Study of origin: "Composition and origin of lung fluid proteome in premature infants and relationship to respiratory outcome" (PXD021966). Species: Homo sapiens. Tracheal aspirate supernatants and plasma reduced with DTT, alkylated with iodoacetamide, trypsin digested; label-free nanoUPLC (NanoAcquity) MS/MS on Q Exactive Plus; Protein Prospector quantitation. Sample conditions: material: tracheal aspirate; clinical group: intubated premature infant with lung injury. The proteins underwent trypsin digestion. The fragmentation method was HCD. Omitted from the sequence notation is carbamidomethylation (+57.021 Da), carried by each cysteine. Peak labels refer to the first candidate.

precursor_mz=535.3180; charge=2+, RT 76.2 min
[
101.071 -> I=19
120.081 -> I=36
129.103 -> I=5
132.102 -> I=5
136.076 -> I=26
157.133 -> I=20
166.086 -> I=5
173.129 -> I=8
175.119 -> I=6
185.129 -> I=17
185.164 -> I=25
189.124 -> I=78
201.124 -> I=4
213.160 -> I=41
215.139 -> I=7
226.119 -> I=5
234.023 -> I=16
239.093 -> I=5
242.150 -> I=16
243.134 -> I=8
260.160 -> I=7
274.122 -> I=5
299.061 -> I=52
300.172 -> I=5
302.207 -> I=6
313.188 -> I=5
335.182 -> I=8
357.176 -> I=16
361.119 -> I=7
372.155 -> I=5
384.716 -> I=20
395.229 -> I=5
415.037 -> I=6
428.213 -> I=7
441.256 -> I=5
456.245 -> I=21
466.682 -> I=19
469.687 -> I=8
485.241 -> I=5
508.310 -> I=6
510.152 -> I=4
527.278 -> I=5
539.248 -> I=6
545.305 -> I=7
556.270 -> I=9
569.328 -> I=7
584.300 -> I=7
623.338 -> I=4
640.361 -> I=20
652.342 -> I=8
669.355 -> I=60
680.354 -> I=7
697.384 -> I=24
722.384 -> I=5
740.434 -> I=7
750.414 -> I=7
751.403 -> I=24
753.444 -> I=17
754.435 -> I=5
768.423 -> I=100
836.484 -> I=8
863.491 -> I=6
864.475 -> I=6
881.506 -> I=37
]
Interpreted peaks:
- 189.124: y2
- 302.207: y3
- 185.129: b2
- 313.188: b3
- 428.213: b4
- 556.270: b5
- 669.355: b6
- 768.423: b7
- 881.506: b8
- 539.248: b5-NH3
- 750.414: b7-H2O
- 751.403: b7-NH3
- 863.491: b8-H2O
- 864.475: b8-NH3
- 157.133: a2
- 740.434: a7
- 185.164: internal LV-CO
- 213.160: internal LV
- 242.150: internal LQ
- 357.176: internal LQD
- 456.245: internal DQLV
- 101.071: Imm-Q
Peptide candidates:
- ALQDQLVLVA | 99%
Molecular formula: C48H84N12O15
Calculated monoisotopic mass: 1068.6179 Da
Mass error: +3.3 ppm
Explained intensity: 56%
Bond coverage: 7 of 9
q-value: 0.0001
From protein: Angiotensinogen (AGT, P01019)
Residues: 74-83
Precursor neutral mass: 1068.621 Da
Residues the ladder does not order: A1-L2, V9-A10